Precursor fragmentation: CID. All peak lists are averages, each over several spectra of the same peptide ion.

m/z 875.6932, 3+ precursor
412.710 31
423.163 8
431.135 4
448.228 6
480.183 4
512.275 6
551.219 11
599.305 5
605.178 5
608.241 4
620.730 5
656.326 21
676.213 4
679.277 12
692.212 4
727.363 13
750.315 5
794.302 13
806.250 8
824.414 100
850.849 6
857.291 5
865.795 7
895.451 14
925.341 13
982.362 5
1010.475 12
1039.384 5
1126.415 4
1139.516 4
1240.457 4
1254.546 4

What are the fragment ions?
824.414: y10
412.710: y10^2+
656.326: y8
895.451: y11
727.363: y9
925.341: b9
794.302: b8
679.277: b7
1010.475: y12
551.219: b5
423.163: b3
512.275: y6
448.228: y11^2+
850.849: y20^2+
982.362: b10
1039.384: b11
599.305: y7
750.315: y17^2+
1126.415: b12
480.183: b4
608.241: b6
1254.546: y14
1240.457: b14
431.135: internal DEDA
1139.516: y13

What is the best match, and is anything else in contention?
MYQGAGADMGGSGGMDEDAPAGSGGPGPK
Match probability: 99%

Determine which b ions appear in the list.
b3, b4, b5, b6, b7, b8, b9, b10, b11, b12 and b14.

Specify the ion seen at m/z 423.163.
m/z 423.163 is labelled b3, which refers to the first 3 residues (MYQ), charge 1+.

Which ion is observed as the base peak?
The signal at m/z 824.414 corresponds to y10, namely the last 10 residues (PAGSGGPGPK), charge 1+.

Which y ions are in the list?
y6, y7, y8, y9, y10, y11, y12, y13, y14, y17 and y20.